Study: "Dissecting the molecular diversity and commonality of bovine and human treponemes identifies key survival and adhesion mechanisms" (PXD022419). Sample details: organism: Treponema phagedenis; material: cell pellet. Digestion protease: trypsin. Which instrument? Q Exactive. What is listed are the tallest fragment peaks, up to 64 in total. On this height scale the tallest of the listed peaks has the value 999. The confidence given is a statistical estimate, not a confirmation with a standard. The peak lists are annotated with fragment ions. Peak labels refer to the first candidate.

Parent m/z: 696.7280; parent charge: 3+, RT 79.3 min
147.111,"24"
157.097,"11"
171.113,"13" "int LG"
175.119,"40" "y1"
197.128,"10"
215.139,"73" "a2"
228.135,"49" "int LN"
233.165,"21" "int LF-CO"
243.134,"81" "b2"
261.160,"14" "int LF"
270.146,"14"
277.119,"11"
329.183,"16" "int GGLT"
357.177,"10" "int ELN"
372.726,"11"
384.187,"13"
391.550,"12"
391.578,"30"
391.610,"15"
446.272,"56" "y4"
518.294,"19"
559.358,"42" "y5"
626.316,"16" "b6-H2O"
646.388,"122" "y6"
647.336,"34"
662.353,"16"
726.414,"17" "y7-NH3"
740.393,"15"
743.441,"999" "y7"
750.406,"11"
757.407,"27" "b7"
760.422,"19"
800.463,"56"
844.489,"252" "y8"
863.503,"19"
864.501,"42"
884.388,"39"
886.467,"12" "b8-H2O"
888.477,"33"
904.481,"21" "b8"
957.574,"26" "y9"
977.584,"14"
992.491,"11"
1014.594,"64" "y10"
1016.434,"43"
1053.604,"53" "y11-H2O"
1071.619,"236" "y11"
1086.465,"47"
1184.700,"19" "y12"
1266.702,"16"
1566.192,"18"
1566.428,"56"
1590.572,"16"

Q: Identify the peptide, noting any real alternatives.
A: IELNSSLFLGGLTPSLGTLR
How sure: 0.99

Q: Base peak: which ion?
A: Peak at m/z 743.441, assigned y7: the last 7 residues (PSLGTLR), charge 1+.

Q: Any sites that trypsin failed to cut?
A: No missed cleavages.

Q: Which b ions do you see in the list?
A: b2, b7 and b8.